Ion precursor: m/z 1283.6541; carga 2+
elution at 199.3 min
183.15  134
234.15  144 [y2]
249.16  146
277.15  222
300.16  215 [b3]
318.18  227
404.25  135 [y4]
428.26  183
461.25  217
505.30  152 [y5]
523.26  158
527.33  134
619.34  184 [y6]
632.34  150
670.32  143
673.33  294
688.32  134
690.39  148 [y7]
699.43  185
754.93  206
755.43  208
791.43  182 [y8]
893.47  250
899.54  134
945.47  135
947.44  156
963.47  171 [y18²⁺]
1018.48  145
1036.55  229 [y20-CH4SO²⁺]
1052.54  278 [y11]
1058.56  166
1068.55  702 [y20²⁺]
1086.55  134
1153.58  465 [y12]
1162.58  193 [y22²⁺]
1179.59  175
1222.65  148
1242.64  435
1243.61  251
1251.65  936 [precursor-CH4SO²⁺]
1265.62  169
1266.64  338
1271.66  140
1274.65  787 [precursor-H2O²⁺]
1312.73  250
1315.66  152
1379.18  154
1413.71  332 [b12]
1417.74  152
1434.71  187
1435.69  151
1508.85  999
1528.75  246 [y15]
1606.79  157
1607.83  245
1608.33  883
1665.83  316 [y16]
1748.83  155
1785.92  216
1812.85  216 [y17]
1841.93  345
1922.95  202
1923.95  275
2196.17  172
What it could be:
1. ELGMPIIM[Oxidation]HDFITGGFTANTGLSK: good
Modifications: oxidation on M8 | Formula: C114H180N28O35S2 | Monoisotopic mass: 2565.2607 Da | Precursor mass error: +12.8 ppm | Cleavages seen: 15 of 23 | Observed mass: 2565.294 Da

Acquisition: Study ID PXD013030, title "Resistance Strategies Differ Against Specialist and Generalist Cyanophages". Conditions of this sample: organism: Synechococcus; treatment: cyanophage infection. Digestion of the proteins employed trypsin. Mass spectrometer Q Exactive, fragmentation HCD.